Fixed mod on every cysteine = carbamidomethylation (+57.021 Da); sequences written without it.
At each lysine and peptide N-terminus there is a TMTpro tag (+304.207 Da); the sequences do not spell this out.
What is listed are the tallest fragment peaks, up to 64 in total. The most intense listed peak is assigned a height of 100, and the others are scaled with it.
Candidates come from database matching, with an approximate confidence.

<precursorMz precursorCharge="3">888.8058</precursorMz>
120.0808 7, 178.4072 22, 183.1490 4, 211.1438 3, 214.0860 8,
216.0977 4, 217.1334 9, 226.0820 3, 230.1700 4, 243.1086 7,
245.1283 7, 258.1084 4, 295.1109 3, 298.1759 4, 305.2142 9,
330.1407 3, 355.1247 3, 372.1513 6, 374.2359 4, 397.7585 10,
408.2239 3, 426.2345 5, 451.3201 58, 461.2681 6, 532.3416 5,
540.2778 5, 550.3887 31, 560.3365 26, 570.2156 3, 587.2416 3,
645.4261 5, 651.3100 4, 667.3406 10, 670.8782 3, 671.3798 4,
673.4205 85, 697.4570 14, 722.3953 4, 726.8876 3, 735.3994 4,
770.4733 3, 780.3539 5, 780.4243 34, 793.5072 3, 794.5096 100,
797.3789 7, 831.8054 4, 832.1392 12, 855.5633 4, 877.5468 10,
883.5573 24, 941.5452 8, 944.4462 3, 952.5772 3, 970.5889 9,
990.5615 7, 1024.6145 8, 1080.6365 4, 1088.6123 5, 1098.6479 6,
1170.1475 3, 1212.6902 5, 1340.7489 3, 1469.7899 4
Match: no reliable match

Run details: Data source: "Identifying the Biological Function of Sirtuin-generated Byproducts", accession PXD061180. Sample source (organism): Homo sapiens. The study asks whether O-acetyl-ADP-ribose, a byproduct of sirtuin deacetylation, and related metabolites bind proteins. HCT116 cell lysates were treated with water or each metabolite, heated over a temperature gradient, and the soluble proteome was quantified in one TMTpro multiplex using a proteome integral solubility (PISA) assay. The runs are basic reversed-phase fractions of that single multiplex. Experimental condition: strain: HCT116; material: cell lysate; extract: soluble fraction after 48-58 °C heat gradient; multiplexed treatments: water control, O-acetyl-ADP-ribose, ADP-ribose, nicotinamide, NAD, AMP (1 mM each). The protein sample was treated with trypsin for digestion. The mass spectrometer used was Orbitrap Fusion Lumos, with HCD as the fragmentation method.